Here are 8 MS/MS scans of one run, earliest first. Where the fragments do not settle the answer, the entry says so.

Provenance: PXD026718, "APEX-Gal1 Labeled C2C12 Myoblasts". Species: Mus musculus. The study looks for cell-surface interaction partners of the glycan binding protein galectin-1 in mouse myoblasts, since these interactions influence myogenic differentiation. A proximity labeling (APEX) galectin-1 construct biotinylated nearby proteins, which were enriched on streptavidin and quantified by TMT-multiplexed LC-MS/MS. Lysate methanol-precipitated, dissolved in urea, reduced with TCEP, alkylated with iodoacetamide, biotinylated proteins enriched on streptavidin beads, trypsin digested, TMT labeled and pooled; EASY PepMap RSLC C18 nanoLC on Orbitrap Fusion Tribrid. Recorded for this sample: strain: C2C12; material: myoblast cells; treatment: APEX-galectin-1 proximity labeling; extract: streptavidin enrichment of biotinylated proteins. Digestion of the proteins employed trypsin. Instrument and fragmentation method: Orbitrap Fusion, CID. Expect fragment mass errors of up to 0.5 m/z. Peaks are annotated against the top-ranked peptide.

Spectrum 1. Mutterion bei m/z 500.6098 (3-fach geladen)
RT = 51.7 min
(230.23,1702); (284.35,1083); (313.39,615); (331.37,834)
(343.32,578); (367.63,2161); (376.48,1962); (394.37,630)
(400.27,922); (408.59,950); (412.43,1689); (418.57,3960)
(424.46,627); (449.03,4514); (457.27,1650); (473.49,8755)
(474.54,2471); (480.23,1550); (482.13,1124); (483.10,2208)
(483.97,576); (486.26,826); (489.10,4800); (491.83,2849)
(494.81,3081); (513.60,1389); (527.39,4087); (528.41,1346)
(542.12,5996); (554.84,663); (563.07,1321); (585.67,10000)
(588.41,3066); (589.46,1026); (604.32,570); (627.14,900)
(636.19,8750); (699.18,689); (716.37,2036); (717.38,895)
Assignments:
- b2, 230.23
- b3-H2O, 313.39
- b3, 331.37
- y2 2+, 367.63
- y1, 376.48
- b4-H2O, 400.27
- y7 3+, 424.46
- y3 2+, 449.03
- precursor-H2O 3+, 494.81
- y4 2+, 513.60
- y5 2+, 542.12
- b8 2+, 563.07
- y6 2+, 585.67
- b6, 604.32
- y7 2+, 636.19
Shortlist:
- NDTSGEYK[TMT6plex]K[TMT6plex] [99%]
Explained intensity: 47%
Bond coverage: 7 of 8
Order not fixed by the main ion series: N1-D2

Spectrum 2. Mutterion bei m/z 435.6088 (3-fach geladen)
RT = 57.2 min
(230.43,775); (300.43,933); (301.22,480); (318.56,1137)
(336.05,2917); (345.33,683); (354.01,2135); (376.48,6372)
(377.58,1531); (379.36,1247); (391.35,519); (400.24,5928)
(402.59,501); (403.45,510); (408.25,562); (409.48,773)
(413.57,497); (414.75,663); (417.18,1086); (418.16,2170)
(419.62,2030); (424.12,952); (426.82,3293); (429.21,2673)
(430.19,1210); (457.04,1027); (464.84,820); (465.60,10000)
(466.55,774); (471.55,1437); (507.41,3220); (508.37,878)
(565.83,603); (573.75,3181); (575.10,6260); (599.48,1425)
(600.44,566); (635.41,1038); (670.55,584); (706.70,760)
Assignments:
- b3 2+, 300.43
- y3 2+, 318.56
- b4 2+, 336.05
- y4 2+, 354.01
- y1, 376.48
- y1 iso1, 377.58
- b5 2+, 400.24
- y5 2+, 418.16
- b6 2+, 465.60
- b2, 471.55
- y2, 507.41
- y2 iso1, 508.37
- b3, 599.48
- b3 iso1, 600.44
- y3, 635.41
- b4, 670.55
Shortlist:
- K[TMT6plex]LQAQMK[TMT6plex] [65%]

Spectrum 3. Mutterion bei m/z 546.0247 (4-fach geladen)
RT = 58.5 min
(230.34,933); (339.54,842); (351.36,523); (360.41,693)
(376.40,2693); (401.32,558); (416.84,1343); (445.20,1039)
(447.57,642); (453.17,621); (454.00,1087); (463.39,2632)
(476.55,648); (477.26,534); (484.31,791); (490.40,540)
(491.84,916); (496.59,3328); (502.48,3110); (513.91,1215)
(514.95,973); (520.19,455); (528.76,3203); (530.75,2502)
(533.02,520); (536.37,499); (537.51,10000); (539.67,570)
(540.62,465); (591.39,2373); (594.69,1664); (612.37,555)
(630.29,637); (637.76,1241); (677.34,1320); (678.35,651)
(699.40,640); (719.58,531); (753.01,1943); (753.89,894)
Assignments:
- y3, 401.32
- b12 3+, 502.48
- b14 3+, 594.69
- b10 2+ or b15 3+, 637.76
- y5, 677.34
- y5 iso1, 678.35
- b12 2+, 753.01
Shortlist:
- K[TMT6plex]VSHQGYGSTTEFEEPR [45%]

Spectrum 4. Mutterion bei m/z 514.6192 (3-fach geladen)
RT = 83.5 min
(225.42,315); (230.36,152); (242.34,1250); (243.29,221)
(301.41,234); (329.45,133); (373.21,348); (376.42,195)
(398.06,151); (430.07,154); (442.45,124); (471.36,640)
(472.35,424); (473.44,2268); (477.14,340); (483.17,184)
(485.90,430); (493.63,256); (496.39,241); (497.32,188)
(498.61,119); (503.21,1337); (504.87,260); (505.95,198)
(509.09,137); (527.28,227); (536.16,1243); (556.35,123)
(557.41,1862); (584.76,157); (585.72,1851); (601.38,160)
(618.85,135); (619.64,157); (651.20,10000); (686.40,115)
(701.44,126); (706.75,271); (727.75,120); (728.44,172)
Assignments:
- b2, 242.34
- b5 2+, 301.41
- b3, 373.21
- y10 3+, 477.14
- y2-NH3, 496.39
- y7 2+, 536.16
- y8 2+, 585.72
- y9 2+, 651.20
Shortlist:
- LQMVEM[Oxidation]PLAHK[TMT6plex] [95%]
Explained intensity: 57%
Bond coverage: 5 of 10
Order not fixed by the main ion series: M6-K11

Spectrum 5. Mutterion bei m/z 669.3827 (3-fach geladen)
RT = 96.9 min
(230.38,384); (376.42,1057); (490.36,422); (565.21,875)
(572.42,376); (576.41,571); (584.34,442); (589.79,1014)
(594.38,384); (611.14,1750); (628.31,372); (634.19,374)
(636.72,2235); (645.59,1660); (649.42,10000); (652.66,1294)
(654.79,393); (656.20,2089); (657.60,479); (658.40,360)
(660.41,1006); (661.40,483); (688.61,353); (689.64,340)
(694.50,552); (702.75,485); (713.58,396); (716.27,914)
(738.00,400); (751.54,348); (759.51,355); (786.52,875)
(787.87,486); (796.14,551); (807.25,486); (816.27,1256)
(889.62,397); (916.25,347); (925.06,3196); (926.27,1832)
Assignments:
- y1, 376.42
- y8-H2O 2+ or y8-NH3 2+, 565.21
- y3, 576.41
- b8 2+, 594.38
- b3, 649.42
- b10 2+, 716.27
- b11 2+, 759.51
- b12 2+ or y12-H2O 2+, 816.27
Shortlist:
- K[TMT6plex]YQPNIDVQDSIK[TMT6plex] [40%]

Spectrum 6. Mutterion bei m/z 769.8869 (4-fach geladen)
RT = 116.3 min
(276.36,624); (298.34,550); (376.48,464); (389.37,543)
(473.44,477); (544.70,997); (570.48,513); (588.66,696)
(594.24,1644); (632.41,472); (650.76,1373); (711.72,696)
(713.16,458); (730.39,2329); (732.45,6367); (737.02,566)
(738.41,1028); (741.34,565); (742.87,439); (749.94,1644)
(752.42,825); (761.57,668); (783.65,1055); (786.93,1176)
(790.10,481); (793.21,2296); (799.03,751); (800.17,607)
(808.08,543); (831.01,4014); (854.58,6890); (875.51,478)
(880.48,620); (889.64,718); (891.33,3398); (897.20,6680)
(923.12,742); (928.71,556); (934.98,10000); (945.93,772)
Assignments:
- b2, 276.36
- b3, 389.37
- y7 2+, 544.70
- b5, 588.66
- y8 2+, 594.24
- y9 2+, 650.76
- y6, 730.39
- y18 3+, 749.94
- y19 3+, 793.21
- b15 2+, 808.08
- y21 3+, 854.58
- b16 2+, 889.64
- y22 3+, 897.20
- y23 3+, 934.98
Shortlist:
- DC[Carbamidomethyl]LQALEDGHSTSSIYLVK[TMT6plex]PENTNR [99%]
Explained intensity: 56%
Bond coverage: 11 of 24
Order not fixed by the main ion series: D1-C2, D8-I15, P20-R25

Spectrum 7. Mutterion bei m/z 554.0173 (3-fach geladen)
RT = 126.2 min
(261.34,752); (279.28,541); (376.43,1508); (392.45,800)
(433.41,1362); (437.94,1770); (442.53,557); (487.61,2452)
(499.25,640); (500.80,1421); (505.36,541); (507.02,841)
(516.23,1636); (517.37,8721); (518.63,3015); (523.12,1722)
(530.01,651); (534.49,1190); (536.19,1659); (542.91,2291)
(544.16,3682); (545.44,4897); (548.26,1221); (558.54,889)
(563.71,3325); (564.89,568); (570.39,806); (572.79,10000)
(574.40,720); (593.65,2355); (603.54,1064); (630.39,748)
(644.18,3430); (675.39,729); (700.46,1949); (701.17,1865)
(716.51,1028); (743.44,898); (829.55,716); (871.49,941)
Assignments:
- b2, 261.34
- y6 2+, 437.94
- y7 2+, 487.61
- y5, 517.37
- y8 2+, 544.16
- precursor-H2O 3+, 548.26
- b8 2+, 572.79
- b5, 574.40
- y9 2+, 593.65
- y10 2+, 644.18
- y11 2+, 700.46
- b12 2+, 743.44
Shortlist:
- FLLTVLVK[TMT6plex]PSGTR [99%]
Explained intensity: 50%
Bond coverage: 8 of 12
Order not fixed by the main ion series: F1-L2, P9-T12

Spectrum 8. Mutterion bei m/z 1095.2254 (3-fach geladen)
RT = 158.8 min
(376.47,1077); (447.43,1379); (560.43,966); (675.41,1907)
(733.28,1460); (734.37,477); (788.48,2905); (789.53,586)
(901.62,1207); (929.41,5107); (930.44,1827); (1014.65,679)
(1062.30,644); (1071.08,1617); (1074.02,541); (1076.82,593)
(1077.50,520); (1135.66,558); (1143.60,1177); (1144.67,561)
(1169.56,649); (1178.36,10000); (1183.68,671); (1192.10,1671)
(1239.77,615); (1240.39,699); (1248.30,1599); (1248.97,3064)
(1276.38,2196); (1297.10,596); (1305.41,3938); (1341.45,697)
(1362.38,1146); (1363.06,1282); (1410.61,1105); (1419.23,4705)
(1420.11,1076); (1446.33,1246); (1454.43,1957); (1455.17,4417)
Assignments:
- y2, 447.43
- y3, 560.43
- y4, 675.41
- b6 or b14 2+, 733.28
- y5, 788.48
- y5 iso1, 789.53
- y6, 901.62
- b8, 929.41
- b8 iso1, 930.44
- y7, 1014.65
- b20 2+, 1071.08
- b21 2+, 1135.66
- y8, 1143.60
- y8 iso1, 1144.67
- y20 2+, 1178.36
- b22 2+, 1192.10
- b23-H2O 2+, 1239.77
- b23 2+, 1248.97
- y22 2+, 1276.38
- b24 2+, 1305.41
- b25 2+, 1363.06
- b26-NH3 2+ or b26-H2O 2+, 1410.61
- b26 2+, 1419.23
- b27 2+, 1455.17
Shortlist:
- M[Oxidation]ADHYVPVPGGPNNNNYANVELILDIAK[TMT6plex] [90%]
Explained intensity: 79%
Bond coverage: 10 of 27
Order not fixed by the main ion series: M1-V6, P7-V8, P9-V20